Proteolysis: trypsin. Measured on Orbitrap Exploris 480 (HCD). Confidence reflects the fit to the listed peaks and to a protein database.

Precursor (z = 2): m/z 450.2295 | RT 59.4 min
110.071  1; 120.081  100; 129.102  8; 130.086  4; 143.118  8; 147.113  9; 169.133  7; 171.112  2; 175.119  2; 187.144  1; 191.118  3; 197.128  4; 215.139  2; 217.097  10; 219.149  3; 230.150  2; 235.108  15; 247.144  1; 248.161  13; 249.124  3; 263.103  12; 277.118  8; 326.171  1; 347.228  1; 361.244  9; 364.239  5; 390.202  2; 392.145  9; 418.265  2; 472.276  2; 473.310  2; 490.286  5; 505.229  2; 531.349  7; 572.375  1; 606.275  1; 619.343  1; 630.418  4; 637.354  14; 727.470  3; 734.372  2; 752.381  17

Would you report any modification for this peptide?
The answer is no.

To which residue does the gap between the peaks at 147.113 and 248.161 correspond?
Observed difference: 101.048. Matching residue: threonine (T). Residue mass: 101.048.

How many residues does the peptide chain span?
Peptide length = 7 residues.

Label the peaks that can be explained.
{"147.113": "y1 +K", "248.161": "y2 +T", "361.244": "y3 +L", "490.286": "y4 +E", "637.354": "y5 +F", "752.381": "y6 +D", "263.103": "b2 +FD", "129.102": "y1-H2O", "130.086": "y1-NH3", "230.150": "y2-H2O", "472.276": "y4-H2O", "619.343": "y5-H2O", "734.372": "y6-H2O", "235.108": "a2", "187.144": "int(LT-CO)", "197.128": "int(LT-H2O)", "215.139": "int(LT)", "249.124": "int(FE-CO)", "277.118": "int(FE)", "390.202": "int(FEL)", "392.145": "int(DFE)", "505.229": "int(DFEL)", "120.081": "immonium F"}

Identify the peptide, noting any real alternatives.
FDFELTK - almost certain, 99%

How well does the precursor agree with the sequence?
Against the calculated m/z of 450.2291, the error is +0.9 ppm.